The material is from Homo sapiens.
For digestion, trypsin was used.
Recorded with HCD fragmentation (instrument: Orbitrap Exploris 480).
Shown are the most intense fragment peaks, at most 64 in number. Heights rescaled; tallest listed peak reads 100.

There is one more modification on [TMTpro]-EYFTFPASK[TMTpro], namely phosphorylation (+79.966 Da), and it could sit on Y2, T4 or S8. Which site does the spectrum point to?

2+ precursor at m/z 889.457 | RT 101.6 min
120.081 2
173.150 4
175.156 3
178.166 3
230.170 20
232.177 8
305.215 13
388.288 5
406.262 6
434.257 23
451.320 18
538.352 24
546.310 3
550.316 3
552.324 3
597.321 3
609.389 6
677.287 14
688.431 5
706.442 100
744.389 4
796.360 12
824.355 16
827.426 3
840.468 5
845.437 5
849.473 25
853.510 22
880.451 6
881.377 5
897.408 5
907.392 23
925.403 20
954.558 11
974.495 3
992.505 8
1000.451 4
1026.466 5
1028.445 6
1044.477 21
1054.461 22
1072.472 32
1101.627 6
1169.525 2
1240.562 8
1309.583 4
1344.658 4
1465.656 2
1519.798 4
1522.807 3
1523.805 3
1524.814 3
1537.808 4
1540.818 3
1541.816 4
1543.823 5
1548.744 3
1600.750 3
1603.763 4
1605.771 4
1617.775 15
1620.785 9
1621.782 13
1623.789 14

Site = Y2; peptide = [TMTpro]-EY[Phospho]FTFPASK[TMTpro]. Modification at Y2 explains b2 at 677.287, b3 at 824.355 and y6 at 954.558; modification at T4 does not. Localization to Y2 is in line with y2 at 538.352, y4 at 706.442 and b5 at 1072.472; localization to S8 is not.

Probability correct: 99%
Fragment assignments:
| m/z | ion |
|---|---|
| 120.081 | immonium F |
| 305.215 | whole tag |
| 406.262 | a1 |
| 434.257 | b1 |
| 451.320 | y1 |
| 538.352 | y2 |
| 609.389 | y3 |
| 677.287 | b2 |
| 688.431 | y4-H2O |
| 706.442 | y4 |
| 796.360 | a3 |
| 824.355 | b3 |
| 840.468 | prec-H3PO4²⁺ |
| 853.510 | y5 |
| 880.451 | prec-H2O²⁺ |
| 897.408 | a4 |
| 907.392 | b4-H2O |
| 925.403 | b4 |
| 954.558 | y6 |
| 1044.477 | a5 |
| 1054.461 | b5-H2O |
| 1072.472 | b5 |
| 1101.627 | y7 |
| 1169.525 | b6 |
| 1240.562 | b7 |
| 1309.583 | b8-H2O |
| 1344.658 | y8 |